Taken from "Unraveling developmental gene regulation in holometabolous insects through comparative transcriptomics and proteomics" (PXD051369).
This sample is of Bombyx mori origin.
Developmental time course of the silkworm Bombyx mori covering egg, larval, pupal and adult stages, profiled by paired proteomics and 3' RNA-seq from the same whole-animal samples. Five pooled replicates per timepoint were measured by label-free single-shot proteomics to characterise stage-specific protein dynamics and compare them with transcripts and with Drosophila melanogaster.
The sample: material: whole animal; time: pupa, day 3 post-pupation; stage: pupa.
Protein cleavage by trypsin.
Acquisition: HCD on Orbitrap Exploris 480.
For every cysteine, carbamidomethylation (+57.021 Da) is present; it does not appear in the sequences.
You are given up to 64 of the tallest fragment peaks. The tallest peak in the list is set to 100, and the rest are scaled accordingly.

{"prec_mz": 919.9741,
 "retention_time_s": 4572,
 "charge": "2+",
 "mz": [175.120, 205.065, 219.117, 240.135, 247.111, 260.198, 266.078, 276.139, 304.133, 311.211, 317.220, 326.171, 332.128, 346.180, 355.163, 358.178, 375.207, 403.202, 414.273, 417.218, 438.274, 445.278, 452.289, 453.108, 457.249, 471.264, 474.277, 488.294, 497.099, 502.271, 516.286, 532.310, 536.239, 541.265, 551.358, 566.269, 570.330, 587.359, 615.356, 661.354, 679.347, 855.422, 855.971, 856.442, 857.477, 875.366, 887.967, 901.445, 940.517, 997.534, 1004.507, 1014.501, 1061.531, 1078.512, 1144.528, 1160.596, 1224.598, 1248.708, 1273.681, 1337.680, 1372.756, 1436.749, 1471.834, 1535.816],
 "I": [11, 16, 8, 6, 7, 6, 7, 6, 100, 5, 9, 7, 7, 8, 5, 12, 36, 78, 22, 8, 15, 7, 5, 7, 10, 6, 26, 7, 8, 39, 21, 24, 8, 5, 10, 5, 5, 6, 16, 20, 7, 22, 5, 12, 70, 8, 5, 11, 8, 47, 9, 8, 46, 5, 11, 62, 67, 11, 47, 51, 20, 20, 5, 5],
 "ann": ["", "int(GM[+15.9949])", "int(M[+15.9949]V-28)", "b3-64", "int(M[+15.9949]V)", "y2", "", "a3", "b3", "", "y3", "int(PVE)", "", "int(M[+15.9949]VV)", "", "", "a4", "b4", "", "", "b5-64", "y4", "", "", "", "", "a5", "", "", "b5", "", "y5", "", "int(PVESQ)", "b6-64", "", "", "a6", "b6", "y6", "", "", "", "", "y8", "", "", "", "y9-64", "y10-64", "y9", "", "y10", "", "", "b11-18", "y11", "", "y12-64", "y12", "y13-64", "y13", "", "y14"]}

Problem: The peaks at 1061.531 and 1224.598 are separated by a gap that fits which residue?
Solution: Gap 163.067: tyrosine (Y), residue mass 163.063.

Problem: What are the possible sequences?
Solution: VGM[+15.9949]VVIYGM[+15.9949]PVESQGIK [0.99]